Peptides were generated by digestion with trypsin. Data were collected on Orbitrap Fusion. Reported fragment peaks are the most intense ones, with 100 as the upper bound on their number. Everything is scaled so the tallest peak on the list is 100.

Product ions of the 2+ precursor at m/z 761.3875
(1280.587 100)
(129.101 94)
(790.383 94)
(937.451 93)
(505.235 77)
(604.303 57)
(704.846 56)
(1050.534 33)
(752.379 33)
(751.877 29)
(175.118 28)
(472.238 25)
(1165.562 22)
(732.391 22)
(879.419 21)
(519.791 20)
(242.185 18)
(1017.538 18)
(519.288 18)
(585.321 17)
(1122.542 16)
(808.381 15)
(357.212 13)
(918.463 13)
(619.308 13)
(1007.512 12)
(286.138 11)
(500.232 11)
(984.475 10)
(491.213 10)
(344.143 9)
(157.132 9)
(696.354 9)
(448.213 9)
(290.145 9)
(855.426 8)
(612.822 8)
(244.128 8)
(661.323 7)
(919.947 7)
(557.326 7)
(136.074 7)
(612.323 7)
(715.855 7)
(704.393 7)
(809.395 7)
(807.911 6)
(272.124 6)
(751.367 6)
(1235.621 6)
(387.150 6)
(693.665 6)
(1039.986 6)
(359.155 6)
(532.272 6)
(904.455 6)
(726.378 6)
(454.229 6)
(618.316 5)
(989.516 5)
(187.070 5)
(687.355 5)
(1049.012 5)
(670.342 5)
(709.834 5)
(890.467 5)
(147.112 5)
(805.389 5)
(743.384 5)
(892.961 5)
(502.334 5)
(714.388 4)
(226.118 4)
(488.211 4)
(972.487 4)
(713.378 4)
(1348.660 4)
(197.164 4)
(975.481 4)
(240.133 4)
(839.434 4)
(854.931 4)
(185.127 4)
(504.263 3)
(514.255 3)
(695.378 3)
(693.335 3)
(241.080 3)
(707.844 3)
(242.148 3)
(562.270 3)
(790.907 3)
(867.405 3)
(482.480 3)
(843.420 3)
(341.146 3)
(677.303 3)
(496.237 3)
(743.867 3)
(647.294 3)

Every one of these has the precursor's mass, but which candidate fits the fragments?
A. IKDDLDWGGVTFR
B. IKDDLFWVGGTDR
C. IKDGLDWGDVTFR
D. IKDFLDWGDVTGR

IKDDLFWVGGTDR, choice B. How many b and y ions match? 10 for A, 18 for B, 6 for C and 11 for D.

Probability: 99%
Peaks accounted for: y1 at 175.118; b2 at 242.185; internal-KD at 244.128; y2 at 290.145; internal-DDL at 344.143; b3 at 357.212; internal-KDD at 359.155; y4 at 448.213; b4-H2O at 454.229; b4 at 472.238; y5-NH3 at 488.211; internal-DDLF at 491.213; y5 at 505.235; a5 at 557.326; b5 at 585.321; y6 at 604.303; a6 at 704.393; y12^2 at 704.846; b6 at 732.391; prec-H2O^2 at 752.379; y7 at 790.383; b7 at 918.463; y8 at 937.451; b8 at 1017.538; y9 at 1050.534; y10 at 1165.562; y11 at 1280.587
Likely interfering peptide: AAVEEGIIAGGGSAYVHAAADVQK, charge 3, m/z 762.06; its peaks: y1 at 147.112; b3 at 242.148; b5 at 500.232; b7 at 670.342; y8 at 839.434